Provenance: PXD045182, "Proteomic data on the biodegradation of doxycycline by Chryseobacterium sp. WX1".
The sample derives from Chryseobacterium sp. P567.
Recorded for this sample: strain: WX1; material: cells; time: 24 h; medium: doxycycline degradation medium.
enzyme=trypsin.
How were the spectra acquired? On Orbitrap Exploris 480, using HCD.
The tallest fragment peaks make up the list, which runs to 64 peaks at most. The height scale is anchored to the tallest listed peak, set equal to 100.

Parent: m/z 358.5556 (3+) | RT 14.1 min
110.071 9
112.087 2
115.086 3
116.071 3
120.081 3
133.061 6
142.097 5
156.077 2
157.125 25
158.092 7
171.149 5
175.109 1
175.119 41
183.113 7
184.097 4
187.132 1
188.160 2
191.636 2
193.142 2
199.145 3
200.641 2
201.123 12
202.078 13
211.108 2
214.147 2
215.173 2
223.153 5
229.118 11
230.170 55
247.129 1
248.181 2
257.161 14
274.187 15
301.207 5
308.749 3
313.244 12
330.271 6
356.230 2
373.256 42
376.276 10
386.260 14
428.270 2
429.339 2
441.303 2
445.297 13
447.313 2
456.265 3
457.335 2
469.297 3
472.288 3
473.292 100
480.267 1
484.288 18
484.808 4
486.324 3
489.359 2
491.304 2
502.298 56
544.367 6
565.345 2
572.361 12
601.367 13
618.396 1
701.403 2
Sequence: DK[+229.1629]VEVVR
How sure: 0.98
Other possibilities: n/a
PTMs: a TMT 6/10/11-plex tag on K2; Elemental formula: C44[13C]4H85N12[15N]O14; Share of listed intensity explained: 71%; Backbone bonds with an ion: 5 of 6; Residues the ladder does not order: D1-K2
Assignments: y1 175.119, y2 274.187, y3 373.256, y3^2 187.132, y4 502.298, y5 601.367, b2 473.292, b3 572.361, b4 701.403, y1-NH3 158.092, y2-NH3 257.161, y3-NH3 356.230, y4-H2O 484.288, b2-NH3 456.265, a2 445.297, a3 544.367, int VV-CO 171.149, int VV 199.145, int VE-CO 201.123, int VE-H2O 211.108, int VE 229.118, int K[+229.1629]V-CO 429.339, int K[+229.1629]V 457.335, imm R-NH3 112.087, tag ion 230.170